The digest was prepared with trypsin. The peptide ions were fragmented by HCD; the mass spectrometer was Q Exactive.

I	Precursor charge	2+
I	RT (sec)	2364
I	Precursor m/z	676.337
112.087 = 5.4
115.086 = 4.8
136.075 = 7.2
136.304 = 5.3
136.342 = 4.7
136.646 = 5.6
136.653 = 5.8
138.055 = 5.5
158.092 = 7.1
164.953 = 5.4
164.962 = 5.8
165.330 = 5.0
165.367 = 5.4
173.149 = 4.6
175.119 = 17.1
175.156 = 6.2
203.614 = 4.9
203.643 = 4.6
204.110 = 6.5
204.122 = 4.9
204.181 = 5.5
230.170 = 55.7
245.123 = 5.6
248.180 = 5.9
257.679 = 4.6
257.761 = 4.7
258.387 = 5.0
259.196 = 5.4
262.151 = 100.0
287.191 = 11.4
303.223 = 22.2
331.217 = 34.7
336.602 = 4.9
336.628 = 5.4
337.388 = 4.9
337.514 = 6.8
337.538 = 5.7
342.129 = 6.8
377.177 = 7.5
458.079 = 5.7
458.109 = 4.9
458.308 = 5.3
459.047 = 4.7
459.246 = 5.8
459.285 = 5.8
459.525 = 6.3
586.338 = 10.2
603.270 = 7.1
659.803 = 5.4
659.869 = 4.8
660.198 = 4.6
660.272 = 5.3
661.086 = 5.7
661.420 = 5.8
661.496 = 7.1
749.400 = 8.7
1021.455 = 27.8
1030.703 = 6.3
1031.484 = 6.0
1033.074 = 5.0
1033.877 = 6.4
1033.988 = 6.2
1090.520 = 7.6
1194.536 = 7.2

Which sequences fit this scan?
(+229.16)-TPGTYPEDSR
Assignment confidence: high

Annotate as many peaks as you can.
112.087 (immonium R-17); 136.075 (immonium Y); 158.092 (y1-17); 175.119 (y1); 230.170 (intact tag); 245.123 (y2-17); 262.151 (y2); 303.223 (a1); 331.217 (b1); 342.129 (internal PED); 377.177 (y3); 586.338 (b4); 603.270 (y5); 749.400 (b5); 1021.455 (y9); 1090.520 (b8)

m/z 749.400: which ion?
You are looking at b5 at m/z 749.400, which corresponds to the first 5 residues (TPGTY), charge 1+.

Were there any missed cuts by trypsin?
The peptide contains none.